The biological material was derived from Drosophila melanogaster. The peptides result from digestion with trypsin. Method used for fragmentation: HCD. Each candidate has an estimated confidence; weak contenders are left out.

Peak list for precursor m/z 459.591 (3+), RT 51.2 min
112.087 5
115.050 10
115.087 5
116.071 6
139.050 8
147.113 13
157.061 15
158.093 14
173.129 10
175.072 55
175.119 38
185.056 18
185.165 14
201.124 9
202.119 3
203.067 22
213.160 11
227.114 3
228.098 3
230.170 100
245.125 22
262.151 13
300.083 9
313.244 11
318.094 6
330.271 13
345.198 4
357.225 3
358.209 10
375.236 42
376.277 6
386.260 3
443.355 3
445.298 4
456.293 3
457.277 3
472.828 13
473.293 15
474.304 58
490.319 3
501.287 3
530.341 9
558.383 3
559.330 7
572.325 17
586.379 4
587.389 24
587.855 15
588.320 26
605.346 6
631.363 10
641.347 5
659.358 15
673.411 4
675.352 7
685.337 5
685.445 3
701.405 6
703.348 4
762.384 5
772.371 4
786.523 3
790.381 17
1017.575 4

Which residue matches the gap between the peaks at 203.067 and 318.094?
A difference of 115.027 is observed; it matches aspartate (D), residue mass 115.027.

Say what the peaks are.
y1+ +R	175.119
y2+ +S	262.151
y3+ +L	375.236
y4+ +V	474.304
y5+ +I	587.389
y6++ +K(tmt)	472.828
y7++ +D	530.341
y8++ +D	587.855
b2+ +DS	203.067
b3+ +D	318.094
b5+ +DK(tmt)	790.381
y1-NH3+	158.093
y2-NH3+	245.125
y3-H2O+	357.225
y3-NH3+	358.209
y4-H2O+	456.293
y4-NH3+	457.277
b2-H2O+	185.056
b3-H2O+	300.083
b5-H2O+	772.371
a2+	175.072
a5+	762.384
int(LS-CO)	173.129
int(IV-CO)	185.165
int(LS)	201.124
int(IV)	213.160
int(DK(tmt)-CO)	445.298
int(DK(tmt))	473.293
int(DK(tmt)I)	586.379
int(DDK(tmt))	588.320
int(SDDK(tmt))	675.352
int(DK(tmt)IV)	685.445
int(DDK(tmt)I)	701.405
immonium R-NH3	112.087
intact tag	230.170

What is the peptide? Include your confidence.
DSDDK(tmt)IVLSR, probability 0.99